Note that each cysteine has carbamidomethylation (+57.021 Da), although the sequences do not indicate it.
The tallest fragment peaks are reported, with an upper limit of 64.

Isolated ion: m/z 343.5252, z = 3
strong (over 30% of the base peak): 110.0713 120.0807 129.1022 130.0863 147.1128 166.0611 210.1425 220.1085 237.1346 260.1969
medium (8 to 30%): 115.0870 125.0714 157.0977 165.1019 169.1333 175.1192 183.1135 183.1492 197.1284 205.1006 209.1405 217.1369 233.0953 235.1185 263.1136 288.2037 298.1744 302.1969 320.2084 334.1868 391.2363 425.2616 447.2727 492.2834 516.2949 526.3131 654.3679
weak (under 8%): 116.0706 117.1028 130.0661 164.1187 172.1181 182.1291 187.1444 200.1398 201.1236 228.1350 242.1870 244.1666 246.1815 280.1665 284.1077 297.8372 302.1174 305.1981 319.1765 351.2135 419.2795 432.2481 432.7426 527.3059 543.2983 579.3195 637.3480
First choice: FQVQTHLR 99%
Modified residues: none
Precursor error: -2.5 ppm
Bond coverage: 5 of 7
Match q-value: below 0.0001
Protein: E2 domain-containing protein (G1SQ43)
Location: 148-155
Protein's organism: Oryctolagus cuniculus
Residues whose order the peaks leave open: F1-V3
What each peak is:
  110.0713 Imm-H
  120.0807 Imm-F
  175.1192 y1
  288.2037 y2
  319.1765 y5-NH3++
  425.2616 y3
  432.2481 y7-H2O++
  432.7426 y7-NH3++
  526.3131 y4
  637.3480 y5-NH3
  654.3679 y5
Probable second peptide in the scan: VHPISTMLK/3 at m/z 342.53, with y1 147.1128, b2 237.1346, y2 260.1969, b3 334.1868, y3 391.2363, b4 447.2727, y4 492.2834, y5 579.3195

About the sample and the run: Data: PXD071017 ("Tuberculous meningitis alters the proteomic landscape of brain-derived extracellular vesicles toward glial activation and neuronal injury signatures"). The biological source of the sample is Oryctolagus cuniculus. Proteins were digested with trypsin. Tandem mass spectra were obtained on Orbitrap Exploris 240.